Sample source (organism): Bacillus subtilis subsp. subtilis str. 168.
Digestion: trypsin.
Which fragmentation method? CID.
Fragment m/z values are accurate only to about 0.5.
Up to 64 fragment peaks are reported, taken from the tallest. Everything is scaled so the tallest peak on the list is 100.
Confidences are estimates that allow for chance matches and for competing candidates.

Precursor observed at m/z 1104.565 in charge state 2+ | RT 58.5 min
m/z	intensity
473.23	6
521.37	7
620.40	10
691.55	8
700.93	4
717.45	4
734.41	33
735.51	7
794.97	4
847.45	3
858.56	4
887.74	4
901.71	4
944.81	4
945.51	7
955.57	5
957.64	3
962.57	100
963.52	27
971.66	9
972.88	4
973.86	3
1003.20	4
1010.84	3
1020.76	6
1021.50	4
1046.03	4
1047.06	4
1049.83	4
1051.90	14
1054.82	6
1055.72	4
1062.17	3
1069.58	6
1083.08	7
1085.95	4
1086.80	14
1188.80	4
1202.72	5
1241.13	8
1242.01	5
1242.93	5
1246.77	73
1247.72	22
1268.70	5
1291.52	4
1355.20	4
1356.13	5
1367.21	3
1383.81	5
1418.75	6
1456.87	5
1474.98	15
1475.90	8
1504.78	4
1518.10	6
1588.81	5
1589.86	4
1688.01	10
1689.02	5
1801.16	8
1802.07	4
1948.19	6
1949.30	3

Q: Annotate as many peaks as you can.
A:
- y5, 521.37
- y6, 620.40
- y7, 691.55
- y10, 1020.76
- y12, 1246.77
- y14, 1474.98
- b6, 734.41
- b7, 847.45
- b8, 962.57
- b10, 1188.80
- b12, 1418.75
- b14, 1588.81
- b15, 1688.01
- b16, 1801.16
- b17, 1948.19
- y9-H2O, 901.71
- y14-H2O, 1456.87
- b6-NH3, 717.45
- b8-NH3, 945.51
- b6 M+1, 735.51
- b8 M+1, 963.52
- y12 M+1, 1247.72
- y14 M+1, 1475.90
- b15 M+1, 1689.02
- b16 M+1, 1802.07
- b17 M+1, 1949.30

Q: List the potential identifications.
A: REYGIDLDPETEVAVLFGGK, 99%

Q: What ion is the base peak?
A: Peak at m/z 962.57, assigned b8: the first 8 residues (REYGIDLD), charge 1+.

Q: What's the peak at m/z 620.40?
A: The peak at m/z 620.40 comes from y6, that is, the last 6 residues (VLFGGK), charge 1+.

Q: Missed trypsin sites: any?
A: Yes, 1: after R1.

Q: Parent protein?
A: L-glutamine--4-(methylsulfanyl)-2-oxobutanoate aminotransferase (mtnE, O31665), residues 85 to 104.